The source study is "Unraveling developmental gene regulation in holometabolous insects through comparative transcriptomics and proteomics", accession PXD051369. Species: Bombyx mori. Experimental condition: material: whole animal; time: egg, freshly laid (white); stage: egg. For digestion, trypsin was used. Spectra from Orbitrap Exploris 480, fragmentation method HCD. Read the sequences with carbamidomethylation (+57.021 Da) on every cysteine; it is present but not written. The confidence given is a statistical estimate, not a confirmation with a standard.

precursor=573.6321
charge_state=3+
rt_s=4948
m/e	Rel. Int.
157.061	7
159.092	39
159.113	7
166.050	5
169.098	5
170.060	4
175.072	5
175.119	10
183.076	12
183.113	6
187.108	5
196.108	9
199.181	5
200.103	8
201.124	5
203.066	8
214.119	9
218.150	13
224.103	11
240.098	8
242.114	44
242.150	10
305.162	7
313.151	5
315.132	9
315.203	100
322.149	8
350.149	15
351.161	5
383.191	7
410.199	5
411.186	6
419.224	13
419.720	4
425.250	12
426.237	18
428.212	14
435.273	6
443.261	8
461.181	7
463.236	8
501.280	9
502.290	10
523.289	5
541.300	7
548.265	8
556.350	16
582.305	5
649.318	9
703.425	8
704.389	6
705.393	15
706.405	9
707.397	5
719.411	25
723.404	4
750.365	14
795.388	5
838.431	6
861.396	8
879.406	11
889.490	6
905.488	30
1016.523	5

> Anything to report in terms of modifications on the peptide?
No, there is none to report.

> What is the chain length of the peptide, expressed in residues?
16 residues.

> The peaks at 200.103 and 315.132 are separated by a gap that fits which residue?
The two peaks differ by 115.029; this matches aspartate (D), residue mass 115.027.

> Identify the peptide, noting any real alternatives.
QADIILSVETTESNAK
How sure: very strong

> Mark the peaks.
428.212: b4, 750.365: y7, 218.150: y2, 419.224: y4, 183.076: b2-NH3, 879.406: y8, 315.132: b3, 649.318: y6, 861.396: y8-H2O, 548.265: y5, 200.103: b2, 541.300: b5, 411.186: b4-NH3, 523.289: b5-H2O, 410.199: b4-H2O, 201.124: y2-NH3, 723.404: b7-H2O

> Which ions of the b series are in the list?
b2, b3, b4 and b5.

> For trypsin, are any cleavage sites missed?
The peptide contains none.

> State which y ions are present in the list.
y2, y4, y5, y6, y7 and y8.